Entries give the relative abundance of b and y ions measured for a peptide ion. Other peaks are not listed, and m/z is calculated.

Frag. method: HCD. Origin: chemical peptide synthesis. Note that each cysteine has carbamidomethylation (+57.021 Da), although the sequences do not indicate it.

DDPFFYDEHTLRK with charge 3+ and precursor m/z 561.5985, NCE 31
231.061:224 <b2>;
303.214:30 <y2>;
327.706:60 <y5 2+>;
328.114:60 <b3>;
416.298:45 <y3>;
449.741:75 <y7 2+>;
475.182:30 <b4>;
517.346:149 <y4>;
531.272:418 <y8 2+>;
604.807:999 <y9 2+>;
654.405:89 <y5>;
678.341:850 <y10 2+>;
726.867:746 <y11 2+>;
783.447:89 <y6>;
898.474:119 <y7>;
1061.537:119 <y8>;
1208.606:75 <y9>

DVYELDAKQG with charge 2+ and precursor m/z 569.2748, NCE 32
204.098:320 <y2>;
215.103:799 <b2>;
332.193:529 <y3>;
378.166:300 <b3>;
403.230:539 <y4>;
507.209:180 <b4>;
518.257:509 <y5>;
631.341:999 <y6>;
760.384:539 <y7>;
923.447:669 <y8>

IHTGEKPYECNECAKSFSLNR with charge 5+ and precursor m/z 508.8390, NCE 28
175.119:200 <y1>;
201.627:40 <y3 2+>;
245.143:30 <y4 2+>;
251.150:559 <b2>;
289.162:889 <y2>;
352.198:80 <b3>;
402.246:629 <y3>;
426.240:180 <y7 2+>;
442.547:30 <y11 3+>;
461.759:260 <y8 2+>;
463.740:80 <b8 2+>;
486.882:30 <b12 3+>;
489.278:500 <y4>;
528.261:290 <b9 2+>;
538.262:100 <b5>;
541.774:999 <y9 2+>;
606.296:140 <y10 2+>;
608.277:200 <b10 2+>;
635.614:90 <b16 3+>;
636.346:140 <y5>;
663.317:80 <y11 2+>;
665.298:150 <b11 2+>;
723.378:410 <y6>;
729.820:120 <b12 2+>;
730.330:100 <y18 3+>;
845.353:140 <b14 2+>;
851.473:100 <y7>

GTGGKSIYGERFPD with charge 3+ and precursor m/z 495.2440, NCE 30
134.045:100 <y1>;
159.076:230 <b2>;
231.098:260 <y2>;
360.669:20 <y6 2+>;
378.166:50 <y3>;
401.214:60 <b5>;
442.201:80 <y7 2+>;
488.246:80 <b6>;
534.267:120 <y4>;
553.783:100 <b11 2+>;
601.330:310 <b7>;
606.306:90 <y10 2+>;
627.317:80 <b12 2+>;
634.817:50 <y11 2+>;
663.328:689 <y12 2+>;
720.331:999 <y6>;
883.394:420 <y7>;
996.479:80 <y8>;
1083.510:130 <y9>

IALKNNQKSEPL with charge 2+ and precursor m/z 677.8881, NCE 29
132.102:30 <y1>;
185.128:130 <b2>;
229.155:999 <y2>;
298.213:40 <b3>;
358.197:20 <y3>;
426.307:20 <b4>;
499.293:20 <b9 2+>;
529.285:110 <y9 2+>;
540.350:30 <b5>;
563.814:150 <b10 2+>;
573.324:50 <y5>;
585.828:150 <y10 2+>;
612.341:70 <b11 2+>;
621.346:140 <y11 2+>;
654.393:20 <b6>;
782.452:50 <b7>;
815.426:30 <y7>;
910.547:70 <b8>;
929.469:120 <y8>;
997.579:30 <b9>;
1057.564:70 <y9>;
1126.621:380 <b10>;
1170.648:30 <y10>;
1241.685:10 <y11>

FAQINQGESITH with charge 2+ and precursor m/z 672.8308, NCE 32
156.077:440 <y1>;
219.113:390 <b2>;
257.124:529 <y2>;
347.171:959 <b3>;
370.208:120 <y3>;
386.185:10 <y7 2+>;
443.207:30 <y8 2+>;
457.241:320 <y4>;
460.255:80 <b4>;
563.778:30 <y10 2+>;
574.298:60 <b5>;
586.283:90 <y5>;
643.305:679 <y6>;
702.357:40 <b6>;
771.363:150 <y7>;
885.406:999 <y8>;
998.490:569 <y9>;
1126.549:80 <y10>;
1197.586:50 <y11>

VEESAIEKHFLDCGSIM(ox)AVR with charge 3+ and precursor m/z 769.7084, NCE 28
175.119:189 <y1>;
229.118:999 <b2>;
345.224:54 <y3>;
358.161:189 <b3>;
445.193:108 <b4>;
492.260:81 <y4>;
512.259:81 <b9 2+>;
516.230:108 <b5>;
585.793:135 <b10 2+>;
605.344:54 <y5>;
629.314:81 <b6>;
642.335:162 <b11 2+>;
692.376:81 <y6>;
699.849:189 <b12 2+>;
711.337:216 <y12 2+>;
749.397:243 <y7>;
758.357:81 <b7>;
775.384:270 <y13 2+>;
839.906:324 <y14 2+>;
896.448:432 <y15 2+>;
909.428:405 <y8>;
931.966:270 <y16 2+>;
975.482:567 <y17 2+>;
1023.511:27 <b9>;
1024.455:405 <y9>;
1040.004:837 <y18 2+>;
1104.525:162 <y19 2+>;
1137.539:216 <y10>;
1170.579:54 <b10>;
1284.608:108 <y11>;
1421.666:81 <y12>

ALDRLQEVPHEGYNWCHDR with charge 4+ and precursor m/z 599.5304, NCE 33
175.119:260 <y1>;
185.128:70 <b2>;
214.106:70 <y3 2+>;
290.146:140 <y2>;
294.121:80 <y4 2+>;
349.203:60 <b6 2+>;
387.161:70 <y5 2+>;
413.725:120 <b7 2+>;
427.205:450 <y3>;
444.182:20 <y6 2+>;
456.257:50 <b4>;
458.520:150 <y10 3+>;
490.870:280 <y11 3+>;
523.893:20 <y12 3+>;
554.225:50 <y8 2+>;
569.341:50 <b5>;
580.315:100 <b10 2+>;
587.235:490 <y4>;
618.746:120 <y9 2+>;
644.836:90 <b11 2+>;
673.347:140 <b12 2+>;
687.276:390 <y10 2+>;
697.399:240 <b6>;
735.802:430 <y11 2+>;
737.664:90 <y17 3+>;
754.878:90 <b13 2+>;
773.315:150 <y5>;
775.359:110 <y18 3+>;
811.900:370 <b14 2+>;
826.442:999 <b7>;
887.358:80 <y6>;
904.939:30 <b15 2+>;
925.510:549 <b8>;
1107.443:190 <y8>;
1236.485:170 <y9>

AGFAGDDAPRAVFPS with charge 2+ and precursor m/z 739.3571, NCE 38
129.066:30 <b2>;
203.103:999 <y2>;
276.134:320 <b3>;
347.171:30 <b4>;
350.171:100 <y3>;
519.220:10 <b6>;
676.378:10 <y6>;
773.430:140 <y7>;
844.468:240 <y8>;
958.438:30 <b10>;
959.495:120 <y9>;
1029.475:50 <b11>;
1074.521:50 <y10>;
1128.543:60 <b12>;
1131.543:210 <y11>;
1202.580:110 <y12>;
1275.612:50 <b13>

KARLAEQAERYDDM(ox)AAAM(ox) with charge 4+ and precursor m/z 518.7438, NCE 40
166.053:779 <y1>;
237.090:200 <y2>;
335.206:40 <b6 2+>;
356.240:20 <b3>;
399.235:30 <b7 2+>;
434.754:10 <b8 2+>;
477.916:20 <b12 3+>;
516.258:380 <b13 3+>;
540.362:20 <b5>;
565.270:90 <b14 3+>;
577.325:30 <b10 2+>;
658.857:10 <b11 2+>;
669.404:50 <b6>;
716.371:110 <b12 2+>;
773.884:999 <b13 2+>;
847.402:210 <b14 2+>;
882.920:60 <b15 2+>;
918.439:20 <b16 2+>

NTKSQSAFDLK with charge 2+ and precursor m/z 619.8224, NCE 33
147.113:470 <y1>;
216.098:170 <b2>;
260.197:639 <y2>;
344.193:50 <b3>;
375.224:130 <y3>;
431.225:80 <b4>;
512.277:290 <y9 2+>;
522.292:120 <y4>;
559.283:100 <b5>;
562.801:160 <y10 2+>;
593.329:70 <y5>;
646.315:30 <b6>;
680.361:230 <y6>;
717.353:60 <b7>;
808.420:140 <y7>;
895.452:999 <y8>;
979.448:220 <b9>;
1023.547:330 <y9>;
1124.595:40 <y10>

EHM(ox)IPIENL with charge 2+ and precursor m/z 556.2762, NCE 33
132.102:190 <y1>;
246.145:270 <y2>;
264.118:20 <b4 2+>;
267.109:230 <b2>;
312.644:130 <b5 2+>;
375.187:40 <y3>;
414.144:869 <b3>;
433.707:30 <b7 2+>;
527.228:999 <b4>;
585.324:80 <y5>;
624.281:180 <b5>;
737.365:220 <b6>;
866.408:170 <b7>;
980.451:60 <b8>